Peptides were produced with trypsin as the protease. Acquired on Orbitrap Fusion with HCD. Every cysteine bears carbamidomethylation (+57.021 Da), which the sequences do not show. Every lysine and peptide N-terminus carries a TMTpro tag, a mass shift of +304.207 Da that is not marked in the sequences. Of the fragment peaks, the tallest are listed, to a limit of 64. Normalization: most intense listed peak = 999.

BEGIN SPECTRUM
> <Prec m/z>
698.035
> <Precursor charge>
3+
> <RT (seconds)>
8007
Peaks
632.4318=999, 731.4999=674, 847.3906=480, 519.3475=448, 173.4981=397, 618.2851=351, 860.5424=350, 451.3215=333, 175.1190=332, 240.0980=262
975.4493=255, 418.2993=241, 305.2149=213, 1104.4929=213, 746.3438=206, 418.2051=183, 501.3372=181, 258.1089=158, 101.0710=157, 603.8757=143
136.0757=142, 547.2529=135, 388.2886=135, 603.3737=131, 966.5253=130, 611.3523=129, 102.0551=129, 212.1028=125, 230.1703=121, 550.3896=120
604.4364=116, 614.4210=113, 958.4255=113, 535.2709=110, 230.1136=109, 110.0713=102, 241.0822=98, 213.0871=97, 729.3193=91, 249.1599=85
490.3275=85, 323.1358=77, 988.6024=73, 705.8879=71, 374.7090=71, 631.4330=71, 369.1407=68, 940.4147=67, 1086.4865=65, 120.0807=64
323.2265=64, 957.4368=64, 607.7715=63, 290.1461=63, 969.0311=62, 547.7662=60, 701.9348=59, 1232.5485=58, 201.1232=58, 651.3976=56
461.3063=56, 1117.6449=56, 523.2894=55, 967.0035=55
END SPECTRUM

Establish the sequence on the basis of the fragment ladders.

The precursor's neutral mass is 2091.083 Da, given m/z 698.035 and charge 3+.

The y-ion series, read from the C-terminus, with a start of 19.018 (water plus a proton):
y1 175.1190: +156.1012 = R
y2 290.1461: +115.0271 = D
y3 418.2051: +128.0590 = Q
y4 547.2529: +129.0478 = E
y5 618.2851: +71.0322 = A
y6 746.3438: +128.0587 = Q
y7 847.3906: +101.0468 = T
y8 975.4493: +128.0587 = Q
y9 1104.4929: +129.0436 = E
y10 1232.5485: +128.0556 = Q
From the last y ion to the intact peptide (MH+): 859.54 = residues left unassigned

From a start of one proton (1.007), the b ions read from the N-terminal end:
b1 418.2993: +417.2920 = L/I with the terminal +304.21
b2 519.3475: +101.0482 = T
b3 632.4318: +113.0843 = L/I
b4 731.4999: +99.0681 = V
b5 860.5424: +129.0425 = E
b6 988.6024: +128.0600 = Q
b7 1117.6449: +129.0425 = E

Peptide: LTLVEQEQTQAEQDR | calculated mass: 2091.077 Da. Note that the steps do not separate L from I.

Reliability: 99%
Explained peaks: 632.4318 = b3+ | 731.4999 = b4+ | 847.3906 = y7+ | 519.3475 = b2+ | 618.2851 = y5+ | 860.5424 = b5+ | 175.1190 = y1+ | 240.0980 = internal EQ-H2O | 975.4493 = y8+ | 418.2993 = b1+ | 305.2149 = cleaved tag | 1104.4929 = y9+ | 746.3438 = y6+ | 418.2051 = y3+ | 501.3372 = b2-H2O+ | 258.1089 = internal EQ | 101.0710 = imm(Q) | 547.2529 = y4+ | 102.0551 = imm(E) | 212.1028 = internal QT-H2O | 604.4364 = a3+ | 614.4210 = b3-H2O+ | 958.4255 = y8-NH3+ | 230.1136 = internal QT | 729.3193 = y6-NH3+ | 988.6024 = b6+ | 1086.4865 = y9-H2O+ | 957.4368 = y8-H2O+ | 607.7715 = y10-H2O++ | 290.1461 = y2+ | 1232.5485 = y10+ | 1117.6449 = b7+